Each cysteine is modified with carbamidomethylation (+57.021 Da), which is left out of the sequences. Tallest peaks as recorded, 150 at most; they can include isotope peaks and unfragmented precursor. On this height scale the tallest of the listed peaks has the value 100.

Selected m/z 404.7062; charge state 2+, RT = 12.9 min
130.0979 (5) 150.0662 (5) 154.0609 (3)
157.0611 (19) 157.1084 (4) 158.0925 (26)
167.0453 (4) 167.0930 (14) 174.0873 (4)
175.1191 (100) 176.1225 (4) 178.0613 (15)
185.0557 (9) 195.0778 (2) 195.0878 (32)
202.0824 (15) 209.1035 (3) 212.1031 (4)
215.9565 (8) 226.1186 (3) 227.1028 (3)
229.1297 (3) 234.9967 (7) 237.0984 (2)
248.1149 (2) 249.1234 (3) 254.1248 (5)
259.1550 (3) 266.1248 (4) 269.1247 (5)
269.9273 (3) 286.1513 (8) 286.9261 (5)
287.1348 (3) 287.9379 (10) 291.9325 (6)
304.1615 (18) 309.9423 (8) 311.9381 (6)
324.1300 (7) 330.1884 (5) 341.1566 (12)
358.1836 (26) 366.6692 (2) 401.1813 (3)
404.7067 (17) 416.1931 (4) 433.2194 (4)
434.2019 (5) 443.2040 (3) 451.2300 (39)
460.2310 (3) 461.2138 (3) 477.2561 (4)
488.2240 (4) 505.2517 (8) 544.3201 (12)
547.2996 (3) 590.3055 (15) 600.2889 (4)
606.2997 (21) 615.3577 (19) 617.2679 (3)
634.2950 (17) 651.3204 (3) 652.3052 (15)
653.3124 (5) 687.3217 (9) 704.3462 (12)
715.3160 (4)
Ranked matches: {"GGSRFER": "90%"}
PTMs: none
Elemental formula: C33H53N13O11
Calculated mass: 807.3987 Da
Precursor mass error: -1.1 ppm
Explained intensity: 54%
From protein: Immunoglobulin like domain containing receptor 2 (ILDR2, A0A9L0RE73)
Protein positions: 453-459
Protein's organism: Equus caballus
Neutral mass: 807.398 Da
Order not fixed by the main ion series: G1-S3
Peak assignments:
y1-H2O: 157.1084
y1-NH3: 158.0925
a3: 174.0873
y1: 175.1191
y1 M+1: 176.1225
b3: 202.0824
y2-H2O: 286.1513
y2-NH3: 287.1348
y2: 304.1615
a4: 330.1884
b4-NH3: 341.1566
b4: 358.1836
parent(2+): 404.7067
y3-H2O: 433.2194
y3-NH3: 434.2019
y3: 451.2300
a5: 477.2561
b5-NH3: 488.2240
b5: 505.2517
y4-NH3: 590.3055
a6: 606.2997
b6-NH3: 617.2679
b6: 634.2950

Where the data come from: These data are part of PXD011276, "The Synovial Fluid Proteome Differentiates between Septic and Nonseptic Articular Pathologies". Source organism: Equus caballus. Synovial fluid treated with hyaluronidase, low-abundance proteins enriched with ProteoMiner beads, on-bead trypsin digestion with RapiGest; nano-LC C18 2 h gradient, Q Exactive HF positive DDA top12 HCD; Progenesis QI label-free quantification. Sample details: material: synovial fluid; health: healthy; collection: post mortem, abattoir; extract: ProteoMiner low-abundance protein enrichment, on-bead tryptic digest. Digested with trypsin.